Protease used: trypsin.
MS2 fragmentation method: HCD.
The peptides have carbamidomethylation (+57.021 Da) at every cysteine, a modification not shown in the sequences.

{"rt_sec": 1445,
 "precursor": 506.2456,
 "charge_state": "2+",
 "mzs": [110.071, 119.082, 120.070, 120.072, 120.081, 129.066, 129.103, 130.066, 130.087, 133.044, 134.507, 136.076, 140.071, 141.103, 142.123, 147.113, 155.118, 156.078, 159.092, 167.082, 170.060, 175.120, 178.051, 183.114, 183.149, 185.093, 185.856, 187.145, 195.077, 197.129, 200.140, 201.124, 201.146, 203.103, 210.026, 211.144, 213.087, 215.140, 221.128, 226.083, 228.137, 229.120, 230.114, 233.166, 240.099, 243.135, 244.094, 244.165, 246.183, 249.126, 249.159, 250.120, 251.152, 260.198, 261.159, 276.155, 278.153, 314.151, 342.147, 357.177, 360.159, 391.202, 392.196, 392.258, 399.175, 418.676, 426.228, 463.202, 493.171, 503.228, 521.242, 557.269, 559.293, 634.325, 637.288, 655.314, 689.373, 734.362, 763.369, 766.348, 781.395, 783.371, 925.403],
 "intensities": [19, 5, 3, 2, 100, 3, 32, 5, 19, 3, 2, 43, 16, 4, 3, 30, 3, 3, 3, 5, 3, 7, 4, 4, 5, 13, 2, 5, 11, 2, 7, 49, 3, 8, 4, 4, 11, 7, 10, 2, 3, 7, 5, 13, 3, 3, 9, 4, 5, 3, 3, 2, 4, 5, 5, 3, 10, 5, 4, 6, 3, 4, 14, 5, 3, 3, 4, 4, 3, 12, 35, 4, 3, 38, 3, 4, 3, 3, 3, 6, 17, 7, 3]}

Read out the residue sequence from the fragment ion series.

For the precursor at m/z 506.2456 in charge state 2+, the neutral mass is 1010.477 Da.

y ladder from the C-terminus, baseline water + proton = 19.018:
y1 147.113: +128.095 = K
y2 278.153: +131.040 = M
y3 392.196: +114.043 = N
y4 521.242: +129.046 = E
y5 634.325: +113.083 = L/I
y6 781.395: +147.070 = F
Interval from the last y ion to the full peptide (MH+): 230.09 = possibly E + T, or M + V

Reading, N- to C-terminus: [gap 230.09]FLENMK (unresolved stretches are given as masses). Mass does not tell L from I, so L stands for either.

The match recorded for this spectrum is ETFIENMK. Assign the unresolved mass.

230.09 = ET (calculated 230.090)
The peptide's calculated mass is 1010.474 Da.

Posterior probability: 99%
Identified fragments:
- 120.081: imm(F)
- 129.103: y1-H2O
- 130.087: y1-NH3
- 147.113: y1
- 203.103: a2
- 213.087: b2-H2O
- 215.140: internal IE-CO
- 221.128: internal TF-CO
- 226.083: internal EN-H2O
- 233.166: internal FI-CO
- 243.135: internal IE
- 244.094: internal EN
- 249.126: internal TF
- 261.159: internal FI
- 278.153: y2
- 357.177: internal IEN
- 360.159: b3-H2O
- 391.202: y6²⁺
- 392.196: y3
- 503.228: y4-H2O
- 521.242: y4
- 634.325: y5
- 763.369: y6-H2O
- 781.395: y6